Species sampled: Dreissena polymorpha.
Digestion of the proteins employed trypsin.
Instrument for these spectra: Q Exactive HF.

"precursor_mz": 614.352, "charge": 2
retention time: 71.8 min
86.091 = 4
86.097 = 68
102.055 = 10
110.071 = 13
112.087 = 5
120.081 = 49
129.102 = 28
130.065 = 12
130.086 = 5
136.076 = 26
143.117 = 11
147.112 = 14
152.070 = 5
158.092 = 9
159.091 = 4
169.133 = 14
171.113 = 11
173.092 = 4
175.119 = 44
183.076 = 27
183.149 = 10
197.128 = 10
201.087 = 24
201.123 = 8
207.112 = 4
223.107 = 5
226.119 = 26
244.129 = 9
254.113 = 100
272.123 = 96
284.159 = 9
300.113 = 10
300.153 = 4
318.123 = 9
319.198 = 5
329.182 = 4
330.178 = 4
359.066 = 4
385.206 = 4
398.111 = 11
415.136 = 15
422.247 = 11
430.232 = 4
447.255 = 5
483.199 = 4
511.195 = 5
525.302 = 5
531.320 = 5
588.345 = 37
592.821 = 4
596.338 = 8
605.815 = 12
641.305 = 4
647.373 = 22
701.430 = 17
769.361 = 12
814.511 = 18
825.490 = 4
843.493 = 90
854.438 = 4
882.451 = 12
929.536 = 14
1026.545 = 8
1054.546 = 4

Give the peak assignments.
86.097 L/I immonium, 129.102 y1-H2O, 130.086 y1-NH3, 147.112 y1, 169.133 int(PV-CO), 173.092 a2, 183.076 b2-H2O, 197.128 int(PV), 201.087 b2, 201.123 int(SL), 244.129 a3, 254.113 b3-H2O, 272.123 b3, 284.159 int(PVS), 319.198 y3, 329.182 int(SLQ), 385.206 b4, 422.247 y8++, 430.232 y4-NH3, 447.255 y4, 525.302 int(PVSLQ), 596.338 int(PVSLQA), 647.373 y6, 825.490 y8-H2O, 843.493 y8

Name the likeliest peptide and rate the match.
(ac)-ASALPVSLQATK, 99%

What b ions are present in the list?
b2, b3 and b4.